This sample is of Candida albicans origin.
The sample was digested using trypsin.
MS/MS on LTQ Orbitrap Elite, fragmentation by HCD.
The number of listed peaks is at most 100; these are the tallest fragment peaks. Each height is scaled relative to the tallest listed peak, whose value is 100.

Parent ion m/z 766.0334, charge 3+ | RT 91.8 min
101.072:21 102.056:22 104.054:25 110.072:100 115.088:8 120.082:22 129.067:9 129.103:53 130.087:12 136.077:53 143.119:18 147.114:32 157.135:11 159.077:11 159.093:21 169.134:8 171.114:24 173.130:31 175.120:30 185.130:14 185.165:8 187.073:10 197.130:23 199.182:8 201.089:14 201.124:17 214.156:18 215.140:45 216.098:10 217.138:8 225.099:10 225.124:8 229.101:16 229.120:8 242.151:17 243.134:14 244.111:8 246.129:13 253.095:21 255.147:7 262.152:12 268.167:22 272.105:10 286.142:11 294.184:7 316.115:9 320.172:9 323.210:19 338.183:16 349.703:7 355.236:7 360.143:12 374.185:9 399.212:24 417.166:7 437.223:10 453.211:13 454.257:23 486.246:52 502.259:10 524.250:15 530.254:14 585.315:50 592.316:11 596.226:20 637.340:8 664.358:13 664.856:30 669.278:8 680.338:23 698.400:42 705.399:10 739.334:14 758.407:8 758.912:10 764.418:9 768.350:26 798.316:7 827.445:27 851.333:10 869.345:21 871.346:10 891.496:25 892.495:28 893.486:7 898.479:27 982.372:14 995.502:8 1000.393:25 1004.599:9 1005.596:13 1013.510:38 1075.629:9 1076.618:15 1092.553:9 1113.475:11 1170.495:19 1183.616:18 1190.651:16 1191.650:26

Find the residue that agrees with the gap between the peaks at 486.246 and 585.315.
They sit 99.069 apart, and that matches valine (V) (residue mass 99.068).

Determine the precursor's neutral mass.
The m/z less the proton mass (1.00728), all multiplied by 3, is 2295.078 Da.

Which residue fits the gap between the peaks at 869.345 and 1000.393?
Here the gap is 131.048, a match for methionine (M) with its residue mass of 131.040.

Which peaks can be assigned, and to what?
y1 = 175.120; y2 = 262.152; y3 = 399.212; y4 = 486.246; y5 = 585.315; y6 = 698.400; y6^2 = 349.703; y7 = 827.445; y8 = 898.479; y9 = 1013.510; y11 = 1183.616; y11^2 = 592.316; b2 = 243.134; b6 = 798.316; b7 = 869.345; b8 = 1000.393; b9 = 1113.475; b10 = 1170.495; y9-H2O = 995.502; b2-H2O = 225.124; b7-H2O = 851.333; b8-H2O = 982.372; a1 = 102.056; a2 = 215.140; internal GLD = 286.142; internal DAE = 316.115; immonium M = 104.054; immonium H = 110.072

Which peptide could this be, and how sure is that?
EIEEHC(+57.02)AMLGLDAELVSHSR
Confidence in the match: 0.99
Lower-ranked matches: n/a

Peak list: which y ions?
y1, y2, y3, y4, y5, y6, y7, y8, y9 and y11.

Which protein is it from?
Elongation factor 3 (CEF3, P25997), residues 879 to 898.